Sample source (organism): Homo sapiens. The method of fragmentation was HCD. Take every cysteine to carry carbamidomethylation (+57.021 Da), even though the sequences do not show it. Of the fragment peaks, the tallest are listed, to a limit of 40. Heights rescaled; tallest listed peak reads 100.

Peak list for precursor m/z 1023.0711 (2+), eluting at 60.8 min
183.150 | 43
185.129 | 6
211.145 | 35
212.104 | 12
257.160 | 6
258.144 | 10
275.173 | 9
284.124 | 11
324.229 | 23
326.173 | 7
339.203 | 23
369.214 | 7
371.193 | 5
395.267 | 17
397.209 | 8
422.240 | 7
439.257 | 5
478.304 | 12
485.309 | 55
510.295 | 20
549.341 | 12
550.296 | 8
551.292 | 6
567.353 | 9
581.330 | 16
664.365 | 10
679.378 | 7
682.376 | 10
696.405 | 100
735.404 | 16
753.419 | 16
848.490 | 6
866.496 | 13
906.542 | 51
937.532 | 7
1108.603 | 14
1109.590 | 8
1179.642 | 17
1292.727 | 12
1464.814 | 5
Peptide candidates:
1. ADPILATALASDPIPNPLQK (confident)
Modified residues: none | Precursor mass error: +3.5 ppm | Cleavages seen: 12 of 19 | Source protein: Tumor necrosis factor receptor superfamily member 1A (TNFRSF1A, P19438) | Taxon: Homo sapiens
Fragment annotation:
183.150 | 43 = internal-PI-CO
185.129 | 6 = internal-LA
211.145 | 35 = internal-PI
212.104 | 12 = internal-PN
257.160 | 6 = y2-H2O
258.144 | 10 = y2-NH3
275.173 | 9 = y2
284.124 | 11 = b3
324.229 | 23 = internal-PIL
326.173 | 7 = internal-DPI
339.203 | 23 = internal-PLQ
369.214 | 7 = a4
371.193 | 5 = n/a
395.267 | 17 = internal-PILA
397.209 | 8 = b4
422.240 | 7 = internal-PIPN
439.257 | 5 = internal-DPIL
478.304 | 12 = n/a
485.309 | 55 = y4
510.295 | 20 = b5
549.341 | 12 = n/a
550.296 | 8 = internal-PNPLQ
551.292 | 6 = n/a
567.353 | 9 = internal-PILATA
581.330 | 16 = b6
664.365 | 10 = b7-H2O
679.378 | 7 = y6-NH3
682.376 | 10 = b7
696.405 | 100 = y6
735.404 | 16 = b8-H2O
753.419 | 16 = b8
848.490 | 6 = b9-H2O
866.496 | 13 = b9
906.542 | 51 = y8
937.532 | 7 = b10
1108.603 | 14 = y10
1109.590 | 8 = n/a
1179.642 | 17 = y11
1292.727 | 12 = y12
1464.814 | 5 = y14